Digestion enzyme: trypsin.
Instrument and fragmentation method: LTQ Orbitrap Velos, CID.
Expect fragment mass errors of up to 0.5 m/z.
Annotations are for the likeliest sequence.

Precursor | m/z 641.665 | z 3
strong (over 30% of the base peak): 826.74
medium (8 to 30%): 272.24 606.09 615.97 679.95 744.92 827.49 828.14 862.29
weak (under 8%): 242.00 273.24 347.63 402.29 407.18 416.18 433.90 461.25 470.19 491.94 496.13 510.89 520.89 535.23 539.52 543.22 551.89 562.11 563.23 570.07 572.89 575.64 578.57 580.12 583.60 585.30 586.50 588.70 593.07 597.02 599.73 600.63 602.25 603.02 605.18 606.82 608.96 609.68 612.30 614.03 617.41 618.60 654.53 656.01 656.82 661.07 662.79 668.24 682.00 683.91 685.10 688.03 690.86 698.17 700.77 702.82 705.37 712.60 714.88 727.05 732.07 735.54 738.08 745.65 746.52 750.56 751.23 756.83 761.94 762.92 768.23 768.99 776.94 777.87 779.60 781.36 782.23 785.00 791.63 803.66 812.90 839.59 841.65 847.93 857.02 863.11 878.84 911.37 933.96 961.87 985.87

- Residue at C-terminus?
  It is arginine (R).

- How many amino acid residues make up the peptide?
  Length: 16 residues.

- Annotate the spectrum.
  272.24 y2 or b3, 826.74 y13++ or b14++, 862.29 y14++

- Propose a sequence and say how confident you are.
  * TVAELQEMIHLRDDPR (very strong, 98%)

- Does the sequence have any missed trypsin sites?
  Missed cleavage count: 1; located after R12.

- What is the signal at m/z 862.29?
  m/z 862.29 corresponds to y14++, i.e. the last 14 residues (AELQEMIHLRDDPR), charge 2+.